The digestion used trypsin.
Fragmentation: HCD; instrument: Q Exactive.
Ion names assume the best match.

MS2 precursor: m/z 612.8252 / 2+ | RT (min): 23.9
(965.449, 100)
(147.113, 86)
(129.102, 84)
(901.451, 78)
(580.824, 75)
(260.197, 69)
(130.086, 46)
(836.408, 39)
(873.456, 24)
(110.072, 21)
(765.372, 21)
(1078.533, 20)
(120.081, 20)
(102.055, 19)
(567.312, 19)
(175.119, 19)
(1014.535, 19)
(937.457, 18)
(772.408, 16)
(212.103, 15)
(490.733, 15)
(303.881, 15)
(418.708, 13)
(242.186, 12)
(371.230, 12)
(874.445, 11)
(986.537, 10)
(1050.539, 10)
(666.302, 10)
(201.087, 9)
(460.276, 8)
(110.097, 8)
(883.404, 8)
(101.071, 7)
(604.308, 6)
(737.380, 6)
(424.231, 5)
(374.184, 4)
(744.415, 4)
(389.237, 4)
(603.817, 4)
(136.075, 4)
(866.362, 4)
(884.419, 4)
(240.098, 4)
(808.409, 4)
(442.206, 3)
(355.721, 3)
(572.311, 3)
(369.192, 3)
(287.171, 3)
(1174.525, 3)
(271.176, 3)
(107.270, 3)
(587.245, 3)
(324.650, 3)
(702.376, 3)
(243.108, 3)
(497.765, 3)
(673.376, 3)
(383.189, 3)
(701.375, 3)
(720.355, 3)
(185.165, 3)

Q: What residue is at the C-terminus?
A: K, that is, lysine.

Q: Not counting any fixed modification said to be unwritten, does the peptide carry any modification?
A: Yes, record oxidation on M1.

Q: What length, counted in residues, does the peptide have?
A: 10 residues long.

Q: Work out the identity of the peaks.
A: {"102.055": "immonium E", "120.081": "immonium F", "129.102": "y1-H2O", "130.086": "y1-NH3", "147.113": "y1", "201.087": "int. AE", "242.186": "y2-H2O", "260.197": "y2", "324.650": "b5-H2O²⁺", "371.230": "y3-H2O", "374.184": "b6-H2O²⁺", "383.189": "b6²⁺", "389.237": "y3", "418.708": "b7²⁺", "460.276": "y4", "580.824": "precursor-CH4SO²⁺", "603.817": "precursor-H2O²⁺", "604.308": "precursor-NH3²⁺", "666.302": "b5", "701.375": "b6-CH4SO", "737.380": "a6", "765.372": "b6", "772.408": "b7-CH4SO", "808.409": "a7", "836.408": "b7", "901.451": "b8-CH4SO", "937.457": "a8", "965.449": "b8", "1014.535": "b9-CH4SO", "1050.539": "a9", "1078.533": "b9"}

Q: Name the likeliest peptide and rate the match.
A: {"M(ox)NRFTVAELK": "99%"}

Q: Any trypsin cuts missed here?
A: Cleavage was missed after R3, for a total of 1.

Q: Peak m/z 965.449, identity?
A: m/z 965.449 is labelled b8, which refers to the first 8 residues (MNRFTVAE), charge 1+.

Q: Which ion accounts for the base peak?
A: That's b8 at m/z 965.449, in other words the first 8 residues (MNRFTVAE), charge 1+.